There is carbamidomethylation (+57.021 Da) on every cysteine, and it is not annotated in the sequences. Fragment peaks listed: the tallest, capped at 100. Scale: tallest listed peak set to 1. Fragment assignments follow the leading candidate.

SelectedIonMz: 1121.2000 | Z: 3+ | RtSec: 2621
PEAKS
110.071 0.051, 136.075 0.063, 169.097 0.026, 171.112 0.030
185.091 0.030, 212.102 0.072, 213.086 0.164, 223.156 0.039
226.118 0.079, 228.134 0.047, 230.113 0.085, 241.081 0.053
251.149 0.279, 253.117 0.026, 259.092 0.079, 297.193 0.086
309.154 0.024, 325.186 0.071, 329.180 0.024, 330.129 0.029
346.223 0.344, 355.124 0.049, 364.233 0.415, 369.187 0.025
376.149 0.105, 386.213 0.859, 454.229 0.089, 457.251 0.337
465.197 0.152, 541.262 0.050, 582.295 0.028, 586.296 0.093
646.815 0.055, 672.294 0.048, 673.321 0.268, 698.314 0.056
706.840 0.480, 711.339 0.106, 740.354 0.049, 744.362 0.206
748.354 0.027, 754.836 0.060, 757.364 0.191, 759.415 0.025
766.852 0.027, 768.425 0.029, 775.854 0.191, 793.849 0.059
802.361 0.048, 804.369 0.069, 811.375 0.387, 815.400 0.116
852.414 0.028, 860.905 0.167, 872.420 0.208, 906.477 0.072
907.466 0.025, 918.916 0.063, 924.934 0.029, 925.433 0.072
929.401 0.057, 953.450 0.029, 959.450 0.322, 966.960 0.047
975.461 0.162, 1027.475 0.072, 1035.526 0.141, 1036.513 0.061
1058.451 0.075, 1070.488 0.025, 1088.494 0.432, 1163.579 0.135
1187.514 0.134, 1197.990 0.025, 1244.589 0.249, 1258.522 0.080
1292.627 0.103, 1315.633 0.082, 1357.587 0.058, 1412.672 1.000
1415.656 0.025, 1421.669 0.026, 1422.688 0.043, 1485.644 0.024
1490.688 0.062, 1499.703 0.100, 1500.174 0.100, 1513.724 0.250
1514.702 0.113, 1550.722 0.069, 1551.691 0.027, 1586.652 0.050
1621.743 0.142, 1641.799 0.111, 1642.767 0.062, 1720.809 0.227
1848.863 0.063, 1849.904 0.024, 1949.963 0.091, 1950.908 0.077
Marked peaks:
m/z 386.21: y4
m/z 457.25: y5 +A
m/z 586.30: y6 +E
m/z 673.32: y7 +S
m/z 744.36: y8 +A
m/z 815.40: y9 +A
m/z 872.42: y10 +G
m/z 959.45: y11 +S
m/z 1088.49: y12 +E
m/z 1244.59: y14 +GV
m/z 1315.63: y15 +A
m/z 1412.67: y16 +P
m/z 706.84: y16^2+
m/z 1513.72: y17 +T
m/z 757.36: y17^2+
m/z 1641.80: y18 +Q
m/z 1499.70: y31^2+
m/z 251.15: b2 +HL
m/z 364.23: b3 +L
m/z 759.42: b7
m/z 906.48: b8 +F
m/z 1035.53: b9 +E
m/z 1163.58: b11 +GA
m/z 582.30: b11^2+
m/z 1292.63: b12 +E
m/z 646.82: b12^2+
m/z 1421.67: b13 +E
m/z 711.34: b13^2+
m/z 1550.72: b14 +E
m/z 775.85: b14^2+
m/z 1621.74: b15 +A
m/z 811.38: b15^2+
m/z 1720.81: b16 +V
m/z 860.91: b16^2+
m/z 1848.86: b17 +Q
m/z 924.93: b17^2+
m/z 975.46: b18^2+ +T
m/z 369.19: y4-NH3
m/z 1070.49: y12-H2O
m/z 748.35: y17-H2O^2+
m/z 1490.69: y31-H2O^2+
m/z 346.22: b3-H2O
m/z 766.85: b14-H2O^2+
m/z 802.36: b15-H2O^2+
m/z 966.96: b18-NH3^2+
m/z 223.16: a2
m/z 169.10: internal PA
m/z 171.11: internal AV
m/z 212.10: internal PN
m/z 226.12: internal PAG
m/z 228.13: internal VQ
m/z 230.11: internal QT
m/z 241.08: internal EE-H2O
m/z 259.09: internal EE
m/z 309.15: internal PPN
m/z 325.19: internal PAGV
m/z 329.18: internal VQT
m/z 330.13: internal AEE
m/z 454.23: internal PAGVE
m/z 541.26: internal PAGVES
m/z 672.29: internal PPNSFE
m/z 110.07: H immonium
Best hit: HLLPPNSFEGAEEEAVQTPAGVESGAASEAPGGR [99%]
Monoisotopic mass: 3360.5858 Da; Backbone bonds with an ion: 24 of 33; Protein match: LBH domain-containing protein 1 (LBHD1, Q9BQE6); Order not fixed by the main ion series: H1-L2, P4-S7, G10-A11, G21-V22, P31-R34

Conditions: Organism: Homo sapiens. The peptide ions were fragmented by HCD.